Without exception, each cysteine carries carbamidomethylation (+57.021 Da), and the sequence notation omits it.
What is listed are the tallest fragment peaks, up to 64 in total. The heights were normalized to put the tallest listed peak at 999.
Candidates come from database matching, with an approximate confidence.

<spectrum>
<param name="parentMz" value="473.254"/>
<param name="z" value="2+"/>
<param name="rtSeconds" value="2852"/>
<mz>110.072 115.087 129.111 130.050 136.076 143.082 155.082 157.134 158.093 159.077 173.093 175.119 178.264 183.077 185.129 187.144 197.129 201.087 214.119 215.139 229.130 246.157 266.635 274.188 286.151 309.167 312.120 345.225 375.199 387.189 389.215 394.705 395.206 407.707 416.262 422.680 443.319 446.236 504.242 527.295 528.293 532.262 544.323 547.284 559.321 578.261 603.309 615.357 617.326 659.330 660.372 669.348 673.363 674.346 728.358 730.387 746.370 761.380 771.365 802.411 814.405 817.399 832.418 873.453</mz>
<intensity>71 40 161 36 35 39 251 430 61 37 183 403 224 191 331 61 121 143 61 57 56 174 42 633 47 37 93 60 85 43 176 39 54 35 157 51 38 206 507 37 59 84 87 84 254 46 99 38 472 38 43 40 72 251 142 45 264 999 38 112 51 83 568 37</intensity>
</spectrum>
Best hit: IASDIAEAR [firm]
Mods: none
Molecular formula: C39H68N12O15
Theoretical neutral mass: 944.4927 Da
Explained intensity: 42%
Cleavages seen: 8 of 8
From protein: Uridylate kinase (pyrH, Q2K8Y5)
Organism: Rhizobium etli
Observed mass: 944.493 Da
Ions assigned: 157.134 a2; 158.093 y1-NH3; 159.077 int. AS; 175.119 y1; 185.129 b2; 229.130 y2-NH3; 246.157 y2; 375.199 y3; 387.189 b4; 407.707 y8-H2O 2+; 446.236 y4; 559.321 y5; 674.346 y6; 761.380 y7; 814.405 y8-H2O; 832.418 y8
Further peaks fit a co-eluting peptide: EAELDDVR/2 at m/z 473.73, with 201.087 b2; 274.188 y2; 389.215 y3; 504.242 y4; 617.326 y5; 746.370 y6

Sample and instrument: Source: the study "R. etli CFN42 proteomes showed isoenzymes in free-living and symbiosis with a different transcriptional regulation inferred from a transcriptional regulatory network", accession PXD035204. Sample origin: Rhizobium etli CFN 42. Conditions of this sample: strain: CFN42; material: free-living cells; setting: free-living culture; time: 6 h growth; medium: minimal medium with ammonium chloride and succinate. Proteins were subjected to digestion with trypsin. Precursors were fragmented using HCD; instrument: LTQ.